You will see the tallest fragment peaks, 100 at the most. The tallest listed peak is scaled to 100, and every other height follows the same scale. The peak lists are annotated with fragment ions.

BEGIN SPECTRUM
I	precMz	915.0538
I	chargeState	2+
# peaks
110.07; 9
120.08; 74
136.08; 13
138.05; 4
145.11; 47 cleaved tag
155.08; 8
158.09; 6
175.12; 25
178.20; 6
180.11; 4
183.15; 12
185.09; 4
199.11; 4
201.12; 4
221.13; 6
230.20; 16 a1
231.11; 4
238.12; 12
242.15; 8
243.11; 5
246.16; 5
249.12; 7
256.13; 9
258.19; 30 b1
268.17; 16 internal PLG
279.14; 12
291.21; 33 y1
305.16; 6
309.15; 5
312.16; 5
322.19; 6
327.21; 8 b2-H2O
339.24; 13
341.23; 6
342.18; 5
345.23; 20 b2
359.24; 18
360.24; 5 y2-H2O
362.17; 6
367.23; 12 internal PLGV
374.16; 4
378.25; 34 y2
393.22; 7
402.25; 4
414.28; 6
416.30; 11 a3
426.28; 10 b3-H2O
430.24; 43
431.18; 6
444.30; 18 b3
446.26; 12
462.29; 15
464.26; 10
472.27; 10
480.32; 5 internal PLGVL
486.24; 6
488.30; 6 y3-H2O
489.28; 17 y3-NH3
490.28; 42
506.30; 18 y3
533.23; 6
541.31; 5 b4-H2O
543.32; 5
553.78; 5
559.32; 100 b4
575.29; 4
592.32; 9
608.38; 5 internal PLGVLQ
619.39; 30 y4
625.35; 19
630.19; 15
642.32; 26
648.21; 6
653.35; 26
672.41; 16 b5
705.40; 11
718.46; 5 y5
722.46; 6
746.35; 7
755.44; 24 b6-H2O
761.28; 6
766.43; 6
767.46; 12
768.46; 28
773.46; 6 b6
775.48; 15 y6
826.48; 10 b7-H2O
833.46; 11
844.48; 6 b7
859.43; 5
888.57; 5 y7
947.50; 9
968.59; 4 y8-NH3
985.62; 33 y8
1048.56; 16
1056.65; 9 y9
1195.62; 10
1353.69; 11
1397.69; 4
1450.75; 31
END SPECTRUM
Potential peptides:
1. (+144.10)-LSVDLTAPLGVLQSK(+144.10) (very high)
PTMs: an iTRAQ 4-plex tag on the N-terminus and an iTRAQ 4-plex tag on K15
Elemental formula: C77[13C]6H145N19[15N]2O24
Theoretical neutral mass: 1828.0913 Da
Intensity explained: 43%
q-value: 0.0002
Species: Mus musculus
Observed mass: 1828.093 Da
Residues the ladder does not order: none

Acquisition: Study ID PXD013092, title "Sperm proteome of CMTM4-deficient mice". This sample is of Mus musculus origin. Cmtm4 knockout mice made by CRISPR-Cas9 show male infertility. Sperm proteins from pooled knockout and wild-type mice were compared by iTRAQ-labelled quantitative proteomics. Recorded for this sample: material: sperm; itraq mix: Cmtm4 knockout and wild type. The proteins underwent trypsin digestion. Data acquired on Q Exactive.